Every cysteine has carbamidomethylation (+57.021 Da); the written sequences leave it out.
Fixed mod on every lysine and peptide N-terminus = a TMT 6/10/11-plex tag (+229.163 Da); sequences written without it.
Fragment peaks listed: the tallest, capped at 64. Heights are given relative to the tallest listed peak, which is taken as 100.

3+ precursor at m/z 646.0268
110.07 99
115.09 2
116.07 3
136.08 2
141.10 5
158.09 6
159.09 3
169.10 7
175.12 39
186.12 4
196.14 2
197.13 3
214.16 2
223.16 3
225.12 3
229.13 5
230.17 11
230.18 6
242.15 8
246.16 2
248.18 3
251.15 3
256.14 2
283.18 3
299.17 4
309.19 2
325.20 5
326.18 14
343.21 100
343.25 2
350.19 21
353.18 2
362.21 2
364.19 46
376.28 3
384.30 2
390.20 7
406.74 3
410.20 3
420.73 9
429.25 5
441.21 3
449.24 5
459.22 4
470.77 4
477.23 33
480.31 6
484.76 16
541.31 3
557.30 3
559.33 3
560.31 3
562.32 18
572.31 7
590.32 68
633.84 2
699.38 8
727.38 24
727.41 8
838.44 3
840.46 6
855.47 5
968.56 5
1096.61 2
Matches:
1) CSIHLQLQGLVDPAR (0.99)
Modified residues: only the fixed ones
Formula: C81[13C]4H143N24[15N]O24S
Calculated mass: 1935.0563 Da
Precursor mass error: +1.2 ppm
Share of listed intensity explained: 87%
From protein: Valine--tRNA ligase (VARS1, P26640)
Precursor neutral mass: 1935.059 Da
Matched peaks: y1 175.12, y2 246.16, y3 343.21, y5 557.30, y7 727.41, y8 855.47, y9 968.56, y10 1096.61, b1 390.20, b2 477.23, b3 590.32, b4 727.38, b4++ 364.19, b5 840.46, b5++ 420.73, b6++ 484.76, b7++ 541.31, b9++ 633.84, y1-NH3 158.09, y2-NH3 229.13, y3-H2O 325.20, y3-NH3 326.18, y4-NH3 441.21, y8-NH3 838.44, b2-H2O 459.22, b3-H2O 572.31, a1 362.21, a2 449.24, a3 562.32, a4 699.38, PA-CO internal 141.10, PA internal 169.10, LQ-CO internal 214.16, IH-CO internal 223.16, LQ internal 242.15, IH internal 251.15, LQG internal 299.17, imm. H 110.07, whole tag 230.17

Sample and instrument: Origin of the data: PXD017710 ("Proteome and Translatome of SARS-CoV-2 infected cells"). organism=Homo sapiens. Sample details: run type: fraction series; material: cells; fraction: 8. Digestion enzyme: trypsin. Recorded with HCD fragmentation (instrument: Q Exactive HF).